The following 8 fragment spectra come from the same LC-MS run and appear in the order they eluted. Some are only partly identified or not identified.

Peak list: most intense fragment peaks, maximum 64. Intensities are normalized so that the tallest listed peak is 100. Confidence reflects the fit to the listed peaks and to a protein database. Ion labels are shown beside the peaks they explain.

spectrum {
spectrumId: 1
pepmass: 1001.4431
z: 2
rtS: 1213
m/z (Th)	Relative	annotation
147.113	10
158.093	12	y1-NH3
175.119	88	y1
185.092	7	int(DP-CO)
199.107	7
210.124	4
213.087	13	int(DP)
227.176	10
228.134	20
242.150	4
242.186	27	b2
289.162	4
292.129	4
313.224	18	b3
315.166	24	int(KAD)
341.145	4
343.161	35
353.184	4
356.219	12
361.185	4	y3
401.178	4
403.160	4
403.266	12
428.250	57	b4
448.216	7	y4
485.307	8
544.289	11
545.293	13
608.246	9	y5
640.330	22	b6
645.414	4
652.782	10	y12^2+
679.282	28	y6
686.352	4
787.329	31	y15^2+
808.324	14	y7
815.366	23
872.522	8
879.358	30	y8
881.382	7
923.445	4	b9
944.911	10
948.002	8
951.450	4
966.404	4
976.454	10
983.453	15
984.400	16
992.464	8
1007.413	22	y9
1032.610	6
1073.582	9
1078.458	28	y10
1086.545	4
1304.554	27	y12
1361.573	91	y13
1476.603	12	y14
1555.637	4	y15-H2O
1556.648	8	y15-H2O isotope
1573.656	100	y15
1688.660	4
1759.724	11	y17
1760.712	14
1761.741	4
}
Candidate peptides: {"IKADPDGPEAQAEAC[+57.0215]SGER via the M+1 peak": "90%"}
Modified residues: carbamidomethylation on C15
Elemental formula: C80H129N25O33S
Matched intensity: 68%
Measured neutral mass: 2000.872 Da (M+1 peak)

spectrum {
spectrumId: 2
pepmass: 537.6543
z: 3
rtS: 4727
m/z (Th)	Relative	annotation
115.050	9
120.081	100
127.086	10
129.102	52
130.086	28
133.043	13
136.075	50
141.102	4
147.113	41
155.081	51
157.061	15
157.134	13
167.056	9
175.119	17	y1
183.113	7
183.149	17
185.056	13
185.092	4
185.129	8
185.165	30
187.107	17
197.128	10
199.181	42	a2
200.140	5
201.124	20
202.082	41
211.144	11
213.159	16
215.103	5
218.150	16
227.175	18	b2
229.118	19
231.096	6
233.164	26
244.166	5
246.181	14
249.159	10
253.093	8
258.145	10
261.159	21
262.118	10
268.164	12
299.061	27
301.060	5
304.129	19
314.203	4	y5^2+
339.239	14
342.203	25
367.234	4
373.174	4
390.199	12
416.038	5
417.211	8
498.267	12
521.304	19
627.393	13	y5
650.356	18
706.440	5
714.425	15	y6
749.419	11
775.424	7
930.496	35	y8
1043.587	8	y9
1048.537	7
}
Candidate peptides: {"IILDLISESPIK[+57.0215]GR": "35%"}
Measured neutral mass: 1609.941 Da

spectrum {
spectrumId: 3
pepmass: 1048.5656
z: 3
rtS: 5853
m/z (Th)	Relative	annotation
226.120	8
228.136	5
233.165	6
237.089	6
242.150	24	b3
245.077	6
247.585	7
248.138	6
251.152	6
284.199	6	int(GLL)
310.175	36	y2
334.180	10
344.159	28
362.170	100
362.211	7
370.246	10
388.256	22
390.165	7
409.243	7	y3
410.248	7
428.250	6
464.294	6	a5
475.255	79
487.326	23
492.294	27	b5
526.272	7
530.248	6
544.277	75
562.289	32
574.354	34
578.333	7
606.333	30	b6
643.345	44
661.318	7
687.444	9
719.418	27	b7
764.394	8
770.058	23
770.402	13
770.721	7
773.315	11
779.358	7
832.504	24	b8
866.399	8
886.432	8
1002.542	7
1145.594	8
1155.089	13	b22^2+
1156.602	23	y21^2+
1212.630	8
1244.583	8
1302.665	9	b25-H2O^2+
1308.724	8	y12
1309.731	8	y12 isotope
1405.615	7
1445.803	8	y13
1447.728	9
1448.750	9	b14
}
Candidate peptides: {"AGLLHNILPSQ[+0.9840]STDLHHSVGTELLSLVYK": "75%"}
Measured neutral mass: 3142.675 Da

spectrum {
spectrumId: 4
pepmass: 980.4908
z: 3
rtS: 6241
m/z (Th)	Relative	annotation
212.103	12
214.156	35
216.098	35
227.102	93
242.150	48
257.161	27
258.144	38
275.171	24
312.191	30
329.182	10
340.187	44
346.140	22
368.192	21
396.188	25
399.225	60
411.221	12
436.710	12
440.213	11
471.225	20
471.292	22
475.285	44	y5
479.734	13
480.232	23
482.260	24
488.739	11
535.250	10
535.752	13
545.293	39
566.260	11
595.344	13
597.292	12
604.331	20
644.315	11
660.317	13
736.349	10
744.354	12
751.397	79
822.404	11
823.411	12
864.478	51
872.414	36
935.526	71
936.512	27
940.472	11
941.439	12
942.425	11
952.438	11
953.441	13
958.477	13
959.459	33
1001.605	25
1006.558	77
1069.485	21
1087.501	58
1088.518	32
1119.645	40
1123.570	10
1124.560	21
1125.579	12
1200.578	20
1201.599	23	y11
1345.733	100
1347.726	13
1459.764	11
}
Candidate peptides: {"M[+15.9949]RGLPFTATAEEVVAFFGQHC[+57.0215]PITGGK via the M+2 peak": "45%"}
Measured neutral mass: 2938.451 Da (M+2 peak)

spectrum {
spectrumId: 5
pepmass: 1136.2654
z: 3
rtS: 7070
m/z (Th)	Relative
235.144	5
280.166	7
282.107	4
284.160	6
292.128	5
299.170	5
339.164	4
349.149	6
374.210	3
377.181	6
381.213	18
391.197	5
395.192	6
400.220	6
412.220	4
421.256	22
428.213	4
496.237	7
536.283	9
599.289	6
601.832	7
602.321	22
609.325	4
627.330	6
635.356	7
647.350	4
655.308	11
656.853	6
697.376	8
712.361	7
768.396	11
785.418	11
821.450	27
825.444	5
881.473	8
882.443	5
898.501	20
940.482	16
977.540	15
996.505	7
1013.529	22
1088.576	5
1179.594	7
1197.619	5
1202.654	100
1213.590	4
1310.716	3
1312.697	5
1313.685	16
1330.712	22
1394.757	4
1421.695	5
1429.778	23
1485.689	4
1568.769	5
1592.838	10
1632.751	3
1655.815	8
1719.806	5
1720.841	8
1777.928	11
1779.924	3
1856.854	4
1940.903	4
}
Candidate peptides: none found
Measured neutral mass: 3405.774 Da

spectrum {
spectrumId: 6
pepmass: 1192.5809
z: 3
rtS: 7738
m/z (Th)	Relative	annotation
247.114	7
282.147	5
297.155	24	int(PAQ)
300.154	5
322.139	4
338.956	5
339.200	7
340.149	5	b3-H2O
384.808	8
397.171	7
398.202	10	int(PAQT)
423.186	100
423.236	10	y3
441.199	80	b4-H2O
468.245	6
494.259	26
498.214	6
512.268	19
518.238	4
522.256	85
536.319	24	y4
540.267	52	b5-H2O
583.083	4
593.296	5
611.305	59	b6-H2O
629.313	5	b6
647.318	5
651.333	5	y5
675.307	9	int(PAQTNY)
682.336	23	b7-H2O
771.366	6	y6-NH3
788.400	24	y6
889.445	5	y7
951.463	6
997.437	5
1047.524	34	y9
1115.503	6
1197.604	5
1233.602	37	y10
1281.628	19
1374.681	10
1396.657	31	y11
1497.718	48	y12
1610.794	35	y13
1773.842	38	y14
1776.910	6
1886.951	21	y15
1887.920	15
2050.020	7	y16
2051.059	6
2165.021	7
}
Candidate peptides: {"Q[+0.9840]IDTVAAEWPAQTNYLYLTYWGTTHDLTFR": "55%", "QIDTVAAEWPAQTN[+0.9840]YLYLTYWGTTHDLTFR": "20%", "QIDTVAAEWPAQ[+0.9840]TNYLYLTYWGTTHDLTFR": "5%"}
The fragments leave the site open.
Measured neutral mass: 3574.721 Da

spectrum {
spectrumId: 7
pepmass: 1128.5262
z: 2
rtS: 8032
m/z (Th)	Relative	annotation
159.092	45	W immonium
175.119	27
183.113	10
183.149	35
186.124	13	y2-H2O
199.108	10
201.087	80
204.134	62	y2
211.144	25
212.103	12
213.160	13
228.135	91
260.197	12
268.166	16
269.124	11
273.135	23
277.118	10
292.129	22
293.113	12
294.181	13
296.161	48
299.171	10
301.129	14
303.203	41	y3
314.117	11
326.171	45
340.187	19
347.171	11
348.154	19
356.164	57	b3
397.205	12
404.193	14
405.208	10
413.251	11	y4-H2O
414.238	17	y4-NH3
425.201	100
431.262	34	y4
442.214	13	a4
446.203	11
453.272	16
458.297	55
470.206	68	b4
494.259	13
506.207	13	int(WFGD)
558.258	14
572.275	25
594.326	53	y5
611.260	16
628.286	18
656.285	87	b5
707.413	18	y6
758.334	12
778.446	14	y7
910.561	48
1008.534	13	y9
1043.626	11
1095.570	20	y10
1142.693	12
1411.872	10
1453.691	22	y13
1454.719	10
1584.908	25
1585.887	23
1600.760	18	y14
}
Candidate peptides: {"C[+39.9949]VLNWFGDWSTEALYQVGK": "70%"}
Measured neutral mass: 2255.038 Da

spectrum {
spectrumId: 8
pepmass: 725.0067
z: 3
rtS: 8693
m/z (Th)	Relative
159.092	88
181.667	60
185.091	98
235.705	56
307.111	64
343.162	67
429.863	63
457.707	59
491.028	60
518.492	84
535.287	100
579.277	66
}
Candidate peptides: not identified
Measured neutral mass: 2171.998 Da

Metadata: Sample species: Homo sapiens. Sample conditions: strain: UM-UC-3; material: cultured cells; genotype: HDAC5 overexpression (lentiviral); health: urothelial carcinoma; medium: DMEM GlutaMAX with 10% fetal calf serum. Digestion was done with trypsin. The measurements used Q Exactive as the mass spectrometer and HCD for fragmentation.